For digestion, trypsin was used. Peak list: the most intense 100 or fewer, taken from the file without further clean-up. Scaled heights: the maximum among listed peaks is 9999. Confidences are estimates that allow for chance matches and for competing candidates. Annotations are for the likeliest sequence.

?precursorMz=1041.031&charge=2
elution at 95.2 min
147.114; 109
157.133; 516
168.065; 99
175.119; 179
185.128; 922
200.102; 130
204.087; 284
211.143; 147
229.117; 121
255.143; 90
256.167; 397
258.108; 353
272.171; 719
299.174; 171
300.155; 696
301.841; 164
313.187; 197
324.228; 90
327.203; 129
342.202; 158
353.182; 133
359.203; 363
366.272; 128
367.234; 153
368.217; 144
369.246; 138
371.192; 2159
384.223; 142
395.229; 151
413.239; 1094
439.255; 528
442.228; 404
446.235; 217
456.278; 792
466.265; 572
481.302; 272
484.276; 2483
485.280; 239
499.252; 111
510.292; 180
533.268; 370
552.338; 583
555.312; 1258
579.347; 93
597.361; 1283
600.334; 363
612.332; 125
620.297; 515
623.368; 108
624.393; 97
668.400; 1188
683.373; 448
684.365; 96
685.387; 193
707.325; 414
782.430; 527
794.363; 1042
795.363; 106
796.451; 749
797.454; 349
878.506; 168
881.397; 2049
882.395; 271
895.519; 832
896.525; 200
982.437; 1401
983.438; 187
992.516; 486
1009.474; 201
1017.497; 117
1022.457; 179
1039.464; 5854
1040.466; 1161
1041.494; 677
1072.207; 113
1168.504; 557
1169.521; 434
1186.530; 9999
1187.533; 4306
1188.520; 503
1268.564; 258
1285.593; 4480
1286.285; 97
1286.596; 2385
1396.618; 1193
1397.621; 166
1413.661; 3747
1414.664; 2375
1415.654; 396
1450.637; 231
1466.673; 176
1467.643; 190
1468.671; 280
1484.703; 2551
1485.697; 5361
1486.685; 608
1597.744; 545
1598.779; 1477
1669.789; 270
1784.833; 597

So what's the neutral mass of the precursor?
Using (m/z − 1.00728) × 2, the mass is 2080.047 Da.

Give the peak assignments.
- y1 +R, 175.119
- y2 +P, 272.171
- y3 +S, 359.203
- y4 +S, 446.235
- y5 +S, 533.268
- y6 +S, 620.297
- y7 +S, 707.325
- y8 +S, 794.363
- y9 +S, 881.397
- y10 +T, 982.437
- y12 +FG, 1186.530
- y13 +V, 1285.593
- y14 +Q, 1413.661
- y15 +A, 1484.703
- b2 +AL, 185.128
- b4 +LD, 413.239
- b5 +A, 484.276
- b6 +L, 597.361
- b7 +A, 668.400
- b8 +Q, 796.451
- b9 +V, 895.519
- y2-17, 255.143
- y12-18, 1168.504
- y13-17, 1268.564
- y14-17, 1396.618
- y15-18, 1466.673
- b4-18, 395.229
- b5-18, 466.265
- b6-18, 579.347
- b9-17, 878.506
- a2, 157.133
- a5, 456.278
- int(AQ), 200.102
- int(LD), 229.117
- int(ALA), 256.167
- int(LDA), 300.155
- int(LAQ), 313.187
- int(LLD), 342.202
- int(DALA), 371.192
- int(ALAQ), 384.223
- b5 isotope, 485.280
- y8 isotope, 795.363
- b8 isotope, 797.454
- y9 isotope, 882.395
- b9 isotope, 896.525
- y10 isotope, 983.438
- y12 isotope, 1187.533
- y13 isotope, 1286.596
- y14-17 isotope, 1397.621
- y14 isotope, 1414.664

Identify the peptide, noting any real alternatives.
1. ALLDALAQVFGTSSSSSSSPR - very high